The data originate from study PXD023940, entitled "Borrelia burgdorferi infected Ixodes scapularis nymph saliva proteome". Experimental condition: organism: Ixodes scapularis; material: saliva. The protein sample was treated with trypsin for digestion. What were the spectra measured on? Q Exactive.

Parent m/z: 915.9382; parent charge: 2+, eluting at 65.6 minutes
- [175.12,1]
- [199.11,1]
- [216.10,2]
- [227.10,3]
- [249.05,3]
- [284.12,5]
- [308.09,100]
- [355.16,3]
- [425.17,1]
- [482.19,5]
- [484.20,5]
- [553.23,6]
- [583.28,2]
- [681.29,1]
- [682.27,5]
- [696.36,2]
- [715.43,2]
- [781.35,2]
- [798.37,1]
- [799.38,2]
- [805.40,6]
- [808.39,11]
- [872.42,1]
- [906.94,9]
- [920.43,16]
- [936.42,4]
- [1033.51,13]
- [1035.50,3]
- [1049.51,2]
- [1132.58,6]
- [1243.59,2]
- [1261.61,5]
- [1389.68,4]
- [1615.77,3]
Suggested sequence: QSPEGAEVLN(+0.98)SNANLMR [fairly confident]
Mods: deamidation on N10 | Formula: C74H123N23O29S | Precursor error: +2.2 ppm | Explained intensity: 50% | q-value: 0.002 | Measured neutral mass: 1829.862 Da
Assigned peaks:
175.12 y1
199.11 int PE-CO
216.10 b2
227.10 int PE
284.12 int PEG
355.16 int PEGA
425.17 b4-NH3
482.19 b5-NH3
484.20 int PEGAE
553.23 b6-NH3
583.28 int PEGAEV
681.29 b7-H2O
682.27 b7-NH3
798.37 b8
799.38 y15-H2O++
805.40 y7
808.39 y15++
906.94 precursor-H2O++
920.43 y8
1033.51 y9
1132.58 y10
1261.61 y11
1389.68 y13
1615.77 y15